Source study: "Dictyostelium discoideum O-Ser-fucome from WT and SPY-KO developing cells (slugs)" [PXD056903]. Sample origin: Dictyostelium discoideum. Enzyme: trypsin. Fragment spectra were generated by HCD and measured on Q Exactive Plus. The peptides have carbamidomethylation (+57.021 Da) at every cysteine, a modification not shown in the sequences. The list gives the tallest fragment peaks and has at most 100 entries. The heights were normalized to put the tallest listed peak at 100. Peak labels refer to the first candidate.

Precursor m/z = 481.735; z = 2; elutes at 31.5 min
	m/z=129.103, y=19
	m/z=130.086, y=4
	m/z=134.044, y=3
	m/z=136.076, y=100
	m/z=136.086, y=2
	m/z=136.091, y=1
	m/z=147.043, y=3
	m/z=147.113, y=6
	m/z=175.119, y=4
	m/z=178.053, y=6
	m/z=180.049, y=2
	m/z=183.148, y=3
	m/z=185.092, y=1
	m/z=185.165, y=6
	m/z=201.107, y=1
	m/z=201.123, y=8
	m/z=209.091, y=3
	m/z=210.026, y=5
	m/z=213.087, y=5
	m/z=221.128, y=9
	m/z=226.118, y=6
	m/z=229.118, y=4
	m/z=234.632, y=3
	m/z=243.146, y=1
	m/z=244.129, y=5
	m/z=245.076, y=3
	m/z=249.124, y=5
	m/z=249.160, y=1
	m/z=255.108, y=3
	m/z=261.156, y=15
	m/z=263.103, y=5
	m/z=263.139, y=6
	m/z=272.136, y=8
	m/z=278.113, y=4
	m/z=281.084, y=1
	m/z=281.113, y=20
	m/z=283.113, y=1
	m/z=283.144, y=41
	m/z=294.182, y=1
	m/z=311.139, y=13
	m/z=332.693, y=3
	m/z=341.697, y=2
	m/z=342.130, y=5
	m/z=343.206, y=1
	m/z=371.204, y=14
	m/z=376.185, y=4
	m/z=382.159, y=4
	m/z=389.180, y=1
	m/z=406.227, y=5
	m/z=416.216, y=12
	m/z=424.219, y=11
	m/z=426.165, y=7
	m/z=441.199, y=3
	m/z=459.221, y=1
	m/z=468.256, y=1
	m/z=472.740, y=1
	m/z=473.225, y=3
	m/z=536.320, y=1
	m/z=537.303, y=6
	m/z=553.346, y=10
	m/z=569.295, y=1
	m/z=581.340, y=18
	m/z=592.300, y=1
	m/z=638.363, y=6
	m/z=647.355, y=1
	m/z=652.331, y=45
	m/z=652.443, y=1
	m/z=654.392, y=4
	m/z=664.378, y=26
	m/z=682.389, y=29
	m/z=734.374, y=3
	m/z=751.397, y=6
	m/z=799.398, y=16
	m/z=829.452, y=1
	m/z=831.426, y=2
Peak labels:
147.11,y1 +K
261.16,y2 +N
424.22,y3 +Y
537.30,y4 +L
652.33,y5 +D
799.40,y6 +F
311.14,b2 +YF
426.17,b3 +D
129.10,y1-H2O
130.09,y1-NH3
243.15,y2-H2O
244.13,y2-NH3
283.14,a2
473.23,p-NH3 2+
201.12,internal DL-CO
229.12,internal DL
263.10,internal FD
278.11,internal YN
376.19,internal FDL
136.08,imm Y
Proposed peptides:
#1 YFDLYNK (prob. 99%)
Modifications: none | Elemental formula: C47H63N9O13 | Theoretical neutral mass: 961.4545 Da | Share of listed intensity explained: 53% | Precursor neutral mass: 961.455 Da | Residues the ladder does not order: none
Apparently also in the isolation window: RDVPITFD, charge 2, m/z 481.75; its peaks: y1 134.04, b2 272.14, y2 281.11, b3 371.20, y3 382.16, b4 468.26, b5 581.34, y5 592.30, b6 682.39, b7 829.45